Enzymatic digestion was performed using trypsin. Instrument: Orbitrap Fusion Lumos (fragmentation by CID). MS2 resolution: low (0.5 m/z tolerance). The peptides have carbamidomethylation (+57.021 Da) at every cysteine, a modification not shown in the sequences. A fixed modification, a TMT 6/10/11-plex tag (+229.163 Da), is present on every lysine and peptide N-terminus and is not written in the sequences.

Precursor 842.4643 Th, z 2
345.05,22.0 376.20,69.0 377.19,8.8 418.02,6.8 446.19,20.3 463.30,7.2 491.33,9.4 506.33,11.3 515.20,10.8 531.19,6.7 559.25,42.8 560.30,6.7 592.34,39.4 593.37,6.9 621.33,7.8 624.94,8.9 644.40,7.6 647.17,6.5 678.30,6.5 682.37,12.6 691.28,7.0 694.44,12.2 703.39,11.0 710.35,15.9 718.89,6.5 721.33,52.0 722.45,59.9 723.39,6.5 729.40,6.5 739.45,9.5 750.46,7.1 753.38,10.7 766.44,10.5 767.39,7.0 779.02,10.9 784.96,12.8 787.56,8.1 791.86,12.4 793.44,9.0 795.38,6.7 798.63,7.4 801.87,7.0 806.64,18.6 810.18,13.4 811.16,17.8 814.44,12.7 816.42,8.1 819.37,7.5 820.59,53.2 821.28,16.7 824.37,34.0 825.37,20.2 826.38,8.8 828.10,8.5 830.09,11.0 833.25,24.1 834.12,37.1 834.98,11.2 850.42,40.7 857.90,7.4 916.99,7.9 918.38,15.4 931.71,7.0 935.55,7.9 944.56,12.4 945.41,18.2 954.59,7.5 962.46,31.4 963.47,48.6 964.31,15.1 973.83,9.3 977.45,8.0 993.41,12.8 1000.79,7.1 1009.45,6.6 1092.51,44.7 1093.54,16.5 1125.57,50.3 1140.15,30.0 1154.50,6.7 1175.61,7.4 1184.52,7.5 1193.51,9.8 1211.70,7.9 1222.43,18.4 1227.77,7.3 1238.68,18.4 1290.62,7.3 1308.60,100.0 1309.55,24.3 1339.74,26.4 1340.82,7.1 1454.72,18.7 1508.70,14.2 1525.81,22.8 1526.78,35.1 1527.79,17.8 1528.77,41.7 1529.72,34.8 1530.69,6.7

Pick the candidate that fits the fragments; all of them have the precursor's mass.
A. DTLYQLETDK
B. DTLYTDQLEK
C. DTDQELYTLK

A.

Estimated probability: 99%
Identified fragments: y1 376.20; y2 491.33; y3 592.34; y4 721.33; y6 962.46; y7 1125.57; y8 1238.68; y9 1339.74; b1 345.05; b2 446.19; b3 559.25; b4 722.45; b5 850.42; b6 963.47; b7 1092.51; b8 1193.51; b9 1308.60; y4-H2O 703.39; y5-H2O 816.42; b8-H2O 1175.61; b9-H2O 1290.62; a3 531.19; a6 935.55; y6-NH3 or b6-H2O 945.41; y1+i 377.19; b3+i 560.30; y3+i 593.37; b4+i 723.39; b6+i 964.31; b7+i 1093.54; b9+i 1309.55; y9+i 1340.82